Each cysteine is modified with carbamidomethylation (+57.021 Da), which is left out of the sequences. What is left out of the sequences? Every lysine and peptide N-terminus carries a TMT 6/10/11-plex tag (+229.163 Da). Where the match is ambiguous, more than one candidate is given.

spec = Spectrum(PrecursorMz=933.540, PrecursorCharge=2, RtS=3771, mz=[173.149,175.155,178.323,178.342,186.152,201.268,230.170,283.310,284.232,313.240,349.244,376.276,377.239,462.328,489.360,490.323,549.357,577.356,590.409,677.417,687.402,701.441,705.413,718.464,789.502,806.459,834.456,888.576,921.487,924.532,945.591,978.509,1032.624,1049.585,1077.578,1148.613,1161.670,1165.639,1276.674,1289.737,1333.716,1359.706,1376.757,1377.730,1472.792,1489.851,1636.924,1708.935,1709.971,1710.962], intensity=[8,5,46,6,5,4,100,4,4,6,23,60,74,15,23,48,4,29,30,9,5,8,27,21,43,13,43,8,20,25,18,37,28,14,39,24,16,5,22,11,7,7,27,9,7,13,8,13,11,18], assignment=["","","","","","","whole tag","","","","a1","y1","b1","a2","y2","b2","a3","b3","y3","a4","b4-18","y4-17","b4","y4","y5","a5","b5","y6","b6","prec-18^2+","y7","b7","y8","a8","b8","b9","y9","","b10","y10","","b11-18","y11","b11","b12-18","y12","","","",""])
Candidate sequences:
* FLSQESGVAQTLK (prob. 99%)
Formula: C78[13C]8H142N18[15N]2O25
Explained intensity: 86%
Bonds covered: 12 of 12
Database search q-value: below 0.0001
Protein: Rho GTPase-activating protein 18 (ARHGAP18, Q8N392)
Taxon: Homo sapiens

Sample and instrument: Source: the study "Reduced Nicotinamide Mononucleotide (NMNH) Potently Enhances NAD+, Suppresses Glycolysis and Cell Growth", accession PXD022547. The material is from Homo sapiens. Conditions of this sample: material: cultured cells. The digest was prepared with trypsin. The mass spectrometer used was Orbitrap Fusion Lumos, with HCD as the fragmentation method.